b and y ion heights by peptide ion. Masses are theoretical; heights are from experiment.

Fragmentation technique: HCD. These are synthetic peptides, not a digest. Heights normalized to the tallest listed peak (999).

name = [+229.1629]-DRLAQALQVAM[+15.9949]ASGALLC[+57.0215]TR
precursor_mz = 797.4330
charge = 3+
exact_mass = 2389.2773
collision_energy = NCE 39
peak_mz | RelativeIntensity | annotation
:--- | :--- | :---
175.119 | 80 | y1
251.153 | 20 | b2²⁺
276.167 | 30 | y2
343.213 | 10 | b4²⁺
345.197 | 40 | b1
407.243 | 110 | b5²⁺
436.197 | 50 | y3
442.761 | 230 | b6²⁺
499.303 | 310 | b7²⁺
501.298 | 10 | b2
563.333 | 999 | b8²⁺
612.867 | 270 | b9²⁺
648.385 | 240 | b10²⁺
662.365 | 60 | y5
685.419 | 20 | b4
721.903 | 40 | b11²⁺
733.403 | 40 | y6
790.424 | 150 | y7
813.478 | 40 | b5
864.967 | 10 | b15²⁺
877.456 | 210 | y8
884.515 | 80 | b6
948.493 | 220 | y9
997.599 | 100 | b7
1095.529 | 20 | y10
1125.658 | 100 | b8
1166.566 | 30 | y11
1224.726 | 20 | b9
1295.763 | 10 | b10
END

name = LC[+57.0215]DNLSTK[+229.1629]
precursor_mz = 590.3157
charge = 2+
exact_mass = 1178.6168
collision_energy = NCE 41
peak_mz | RelativeIntensity | annotation
:--- | :--- | :---
274.122 | 220 | b2
376.276 | 420 | y1
389.149 | 80 | b3
477.323 | 430 | y2
503.192 | 70 | b4
564.355 | 999 | y3
677.440 | 190 | y4
791.482 | 130 | y5
906.509 | 160 | y6
END

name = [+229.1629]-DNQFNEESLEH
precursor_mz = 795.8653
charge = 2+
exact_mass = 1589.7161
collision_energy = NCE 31
peak_mz | RelativeIntensity | annotation
:--- | :--- | :---
156.077 | 999 | y1
285.119 | 230 | y2
345.197 | 80 | b1
398.203 | 60 | y3
459.240 | 30 | b2
485.235 | 90 | y4
587.299 | 130 | b3
614.278 | 40 | y5
734.367 | 170 | b4
743.321 | 10 | y6
848.410 | 140 | b5
857.364 | 20 | y7
977.453 | 140 | b6
1106.495 | 160 | b7
1193.527 | 200 | b8
1246.533 | 20 | y10
1306.611 | 140 | b9
1435.654 | 290 | b10
END

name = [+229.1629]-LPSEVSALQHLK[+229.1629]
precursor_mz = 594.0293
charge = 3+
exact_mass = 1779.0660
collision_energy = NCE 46
peak_mz | RelativeIntensity | annotation
:--- | :--- | :---
313.713 | 140 | y3²⁺
343.254 | 729 | b1
376.276 | 999 | y1
440.307 | 30 | b2
489.360 | 939 | y2
527.339 | 180 | b3
626.419 | 310 | y3
656.382 | 929 | b4
754.477 | 70 | y4
755.450 | 240 | b5
842.482 | 320 | b6
913.519 | 220 | b7
938.598 | 10 | y6
1025.630 | 30 | y7
1026.603 | 60 | b8
1154.662 | 20 | b9
END

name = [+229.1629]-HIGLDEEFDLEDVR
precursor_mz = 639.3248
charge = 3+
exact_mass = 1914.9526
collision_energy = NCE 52
peak_mz | RelativeIntensity | annotation
:--- | :--- | :---
175.119 | 460 | y1
184.118 | 70 | b1²⁺
240.660 | 30 | b2²⁺
269.171 | 160 | b3²⁺
274.187 | 869 | y2
325.713 | 10 | b4²⁺
367.229 | 999 | b1
383.226 | 80 | b5²⁺
389.214 | 40 | y3
480.313 | 110 | b2
518.257 | 20 | y4
537.335 | 190 | b3
631.341 | 40 | y5
650.419 | 20 | b4
746.368 | 20 | y6
765.446 | 50 | b5
END

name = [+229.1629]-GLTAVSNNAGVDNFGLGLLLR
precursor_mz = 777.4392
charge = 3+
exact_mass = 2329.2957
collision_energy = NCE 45
peak_mz | RelativeIntensity | annotation
:--- | :--- | :---
175.119 | 400 | y1
287.192 | 110 | b1
288.203 | 80 | y2
400.276 | 200 | b2
401.287 | 120 | y3
501.323 | 430 | b3
571.393 | 140 | y5
572.361 | 999 | b4
671.429 | 410 | b5
741.498 | 180 | y7
758.461 | 180 | b6
872.504 | 120 | b7
888.567 | 50 | y8
986.547 | 50 | b8
1002.609 | 140 | y9
1117.636 | 110 | y10
1273.726 | 50 | y12
END

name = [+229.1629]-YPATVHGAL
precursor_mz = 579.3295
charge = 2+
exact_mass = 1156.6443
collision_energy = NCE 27
peak_mz | RelativeIntensity | annotation
:--- | :--- | :---
132.102 | 20 | y1
260.160 | 10 | y3
393.234 | 80 | b1
397.219 | 300 | y4
449.753 | 649 | b6²⁺
478.264 | 779 | b7²⁺
496.288 | 30 | y5
513.782 | 999 | b8²⁺
561.323 | 30 | b3
662.371 | 90 | b4
761.440 | 400 | b5
765.425 | 40 | y8
898.498 | 30 | b6
END

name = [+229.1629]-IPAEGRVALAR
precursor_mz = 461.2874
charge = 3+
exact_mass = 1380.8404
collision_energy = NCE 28
peak_mz | RelativeIntensity | annotation
:--- | :--- | :---
175.119 | 100 | y1
246.156 | 10 | y2
343.254 | 160 | b1
359.240 | 20 | y3
371.738 | 999 | y7²⁺
427.258 | 90 | b6²⁺
430.277 | 70 | y4
511.344 | 50 | b3
512.311 | 30 | b8²⁺
520.304 | 210 | y10²⁺
529.346 | 70 | y5
568.853 | 80 | b9²⁺
604.372 | 120 | b10²⁺
640.387 | 200 | b4
END

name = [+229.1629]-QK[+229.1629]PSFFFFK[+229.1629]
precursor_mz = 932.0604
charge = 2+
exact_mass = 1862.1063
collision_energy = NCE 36
peak_mz | RelativeIntensity | annotation
:--- | :--- | :---
358.229 | 370 | b1
376.276 | 490 | y1
523.344 | 360 | y2
523.824 | 60 | b5²⁺
597.358 | 130 | b6²⁺
670.413 | 280 | y3
670.892 | 100 | b7²⁺
715.487 | 869 | b2
744.426 | 50 | b8²⁺
753.450 | 250 | y8²⁺
812.539 | 30 | b3
817.481 | 240 | y4
899.571 | 90 | b4
964.549 | 120 | y5
1046.640 | 160 | b5
1051.581 | 90 | y6
1148.634 | 999 | y7
1193.708 | 220 | b6
1340.777 | 170 | b7
1487.845 | 120 | b8
1505.892 | 200 | y8
END

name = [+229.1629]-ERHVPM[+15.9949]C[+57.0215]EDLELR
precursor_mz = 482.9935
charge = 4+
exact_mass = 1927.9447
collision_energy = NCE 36
peak_mz | RelativeIntensity | annotation
:--- | :--- | :---
175.119 | 310 | y1
251.152 | 50 | b4³⁺
258.161 | 30 | b2²⁺
265.668 | 20 | y4²⁺
283.503 | 80 | b5³⁺
288.203 | 559 | y2
326.690 | 290 | b3²⁺
332.515 | 160 | b6³⁺
359.213 | 20 | b1
376.224 | 999 | b4²⁺
385.858 | 10 | b7³⁺
417.246 | 450 | y3
424.751 | 210 | b5²⁺
498.268 | 470 | b6²⁺
515.314 | 70 | b2
530.330 | 400 | y4
578.284 | 90 | b7²⁺
642.805 | 40 | b8²⁺
645.357 | 509 | y5
652.373 | 40 | b3
700.318 | 200 | b9²⁺
751.441 | 90 | b4
774.399 | 80 | y6
934.430 | 50 | y7
END

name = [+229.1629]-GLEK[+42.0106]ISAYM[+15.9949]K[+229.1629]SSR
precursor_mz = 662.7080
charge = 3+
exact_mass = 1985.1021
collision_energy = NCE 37
peak_mz | RelativeIntensity | annotation
:--- | :--- | :---
175.119 | 519 | y1
262.151 | 150 | y2
287.192 | 210 | b1
349.183 | 130 | y3
350.216 | 330 | b4²⁺
353.724 | 180 | y4²⁺
400.276 | 270 | b2
406.758 | 50 | b5²⁺
450.274 | 200 | b6²⁺
485.792 | 30 | b7²⁺
529.318 | 559 | b3
587.808 | 50 | y8²⁺
699.424 | 999 | b4
706.441 | 70 | y4
793.924 | 30 | y11²⁺
812.508 | 300 | b5
819.470 | 60 | b10²⁺
853.476 | 20 | y5
899.540 | 190 | b6
906.503 | 70 | b12²⁺
970.577 | 180 | b7
1133.640 | 50 | b8
1174.609 | 40 | y8
END

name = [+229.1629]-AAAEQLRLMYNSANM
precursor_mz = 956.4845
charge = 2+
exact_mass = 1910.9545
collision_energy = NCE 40
peak_mz | RelativeIntensity | annotation
:--- | :--- | :---
150.058 | 80 | y1
264.101 | 150 | y2
301.207 | 819 | b1
372.244 | 669 | b2
443.282 | 529 | b3
485.288 | 310 | b7²⁺
541.830 | 70 | b8²⁺
572.324 | 629 | b4
607.350 | 90 | b9²⁺
688.882 | 60 | b10²⁺
700.383 | 999 | b5
745.903 | 190 | b11²⁺
789.419 | 120 | b12²⁺
813.467 | 270 | b6
824.938 | 60 | b13²⁺
881.959 | 70 | b14²⁺
969.568 | 50 | b7
1340.645 | 60 | y11
1611.762 | 50 | y14
END